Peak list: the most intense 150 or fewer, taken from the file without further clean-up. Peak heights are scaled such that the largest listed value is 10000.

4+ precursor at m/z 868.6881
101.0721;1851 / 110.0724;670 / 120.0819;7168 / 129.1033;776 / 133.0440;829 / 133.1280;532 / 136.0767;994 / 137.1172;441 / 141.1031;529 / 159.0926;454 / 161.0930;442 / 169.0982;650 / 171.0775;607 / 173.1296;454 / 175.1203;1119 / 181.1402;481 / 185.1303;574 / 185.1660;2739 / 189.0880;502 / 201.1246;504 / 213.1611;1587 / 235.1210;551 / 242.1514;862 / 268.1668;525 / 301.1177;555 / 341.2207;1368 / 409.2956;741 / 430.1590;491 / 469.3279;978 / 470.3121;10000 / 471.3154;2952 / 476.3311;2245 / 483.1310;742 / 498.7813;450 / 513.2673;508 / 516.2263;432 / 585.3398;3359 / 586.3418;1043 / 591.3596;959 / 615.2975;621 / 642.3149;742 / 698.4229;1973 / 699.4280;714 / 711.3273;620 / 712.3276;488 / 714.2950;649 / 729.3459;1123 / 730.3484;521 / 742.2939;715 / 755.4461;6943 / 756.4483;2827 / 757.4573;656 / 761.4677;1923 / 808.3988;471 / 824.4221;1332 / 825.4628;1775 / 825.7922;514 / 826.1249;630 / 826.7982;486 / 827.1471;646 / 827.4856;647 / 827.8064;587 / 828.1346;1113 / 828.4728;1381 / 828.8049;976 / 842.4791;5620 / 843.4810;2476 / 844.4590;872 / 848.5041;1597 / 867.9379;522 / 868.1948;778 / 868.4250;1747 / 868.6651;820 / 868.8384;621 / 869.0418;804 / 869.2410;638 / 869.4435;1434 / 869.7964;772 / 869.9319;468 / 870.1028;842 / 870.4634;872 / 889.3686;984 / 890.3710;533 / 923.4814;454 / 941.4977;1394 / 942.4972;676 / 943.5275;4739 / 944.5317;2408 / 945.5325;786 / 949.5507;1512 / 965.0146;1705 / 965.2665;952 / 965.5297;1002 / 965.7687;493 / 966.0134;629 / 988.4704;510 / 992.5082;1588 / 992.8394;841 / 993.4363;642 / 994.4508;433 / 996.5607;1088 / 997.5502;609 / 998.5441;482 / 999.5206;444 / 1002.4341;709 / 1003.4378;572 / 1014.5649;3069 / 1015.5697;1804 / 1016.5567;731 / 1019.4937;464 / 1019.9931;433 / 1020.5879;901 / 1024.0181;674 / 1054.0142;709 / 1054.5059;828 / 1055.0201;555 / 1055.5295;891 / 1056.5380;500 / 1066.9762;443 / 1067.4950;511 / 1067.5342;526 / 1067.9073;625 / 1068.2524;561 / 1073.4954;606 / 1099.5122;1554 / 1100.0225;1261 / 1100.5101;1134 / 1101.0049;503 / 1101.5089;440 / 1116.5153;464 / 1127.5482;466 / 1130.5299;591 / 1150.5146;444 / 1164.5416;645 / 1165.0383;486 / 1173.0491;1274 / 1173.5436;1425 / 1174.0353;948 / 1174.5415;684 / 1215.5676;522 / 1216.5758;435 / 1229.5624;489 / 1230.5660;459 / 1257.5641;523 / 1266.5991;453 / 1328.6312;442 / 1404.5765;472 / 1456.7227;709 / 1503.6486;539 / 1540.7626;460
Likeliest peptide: VLQGDESIVNC[+57.0215]LQPHPSYC[+57.0215]FLATSGIDPVVR [99%]
Modifications: carbamidomethylation on C11 and carbamidomethylation on C19 | Chemical formula: C152H239N41O48S2 | Intensity explained: 58% | Protein: WD and tetratricopeptide repeats protein 1 (WDTC1, Q8N5D0) | Residues: 575-605 | Protein's organism: Homo sapiens | Precursor neutral mass: 3470.723 Da
Explained peaks:
| m/z | ion |
|---|---|
| 175.12 | y1 |
| 470.31 | y4 |
| 585.34 | y5 |
| 698.42 | y6 |
| 755.45 | y7 |
| 842.48 | y8 |
| 943.53 | y9 |
| 1014.56 | y10 |
| 213.16 | b2 |
| 341.22 | b3 |
| 513.27 | b5 |
| 642.31 | b6 |
| 729.35 | b7 |
| 941.50 | b9 |
| 1215.57 | b11 |
| 1456.72 | b13 |
| 1019.49 | b18^2 |
| 1099.51 | b19^2 |
| 1173.05 | b20^2 |
| 996.56 | y10-H2O |
| 498.78 | y10-H2O^2 |
| 824.42 | b8-H2O |
| 923.48 | b9-H2O |
| 1164.54 | b20-NH3^2 |
| 185.17 | a2 |
| 161.09 | internal TS-CO |
| 171.08 | internal TS-H2O |
| 173.13 | internal SI-CO |
| 185.13 | internal LA |
| 189.09 | internal TS |
| 201.12 | internal SI |
| 235.12 | internal PH |
| 242.15 | internal LQ |
| 301.12 | internal QGD |
| 430.16 | internal QGDE |
| 516.23 | internal NC[+57.0215]LQ |
| 101.07 | imm. Q |
| 110.07 | imm. H |
| 120.08 | imm. F |
| 133.04 | imm. C(cam) |
| 136.08 | imm. Y |
| 471.32 | y4 iso1 |
| 586.34 | y5 iso1 |
| 699.43 | y6 iso1 |
| 730.35 | b7 iso1 |
| 756.45 | y7 iso1 |
| 757.46 | y7 iso2 |
| 843.48 | y8 iso1 |
| 942.50 | b9 iso1 |
| 944.53 | y9 iso1 |
| 945.53 | y9 iso2 |
| 1015.57 | y10 iso1 |
| 1019.99 | b18^2 iso1 |
| 1100.02 | b19^2 iso1 |
| 1165.04 | b20-NH3^2 iso1 |
| 1173.54 | b20^2 iso1 |
| 1174.04 | b20^2 iso2 |
| 1174.54 | b20^2 iso3 |
| 1216.58 | b11 iso1 |

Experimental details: The sample under study is from Homo sapiens. Sample details: extract: whole proteome; method: triplex SILAC (light/medium/heavy), basic reversed-phase fractionation, Q Exactive; silac mix: light DMSO, medium lenalidomide 1 uM, heavy lenalidomide 10 uM; fraction: 21. The enzyme used for digestion was trypsin. Fragmentation type: HCD.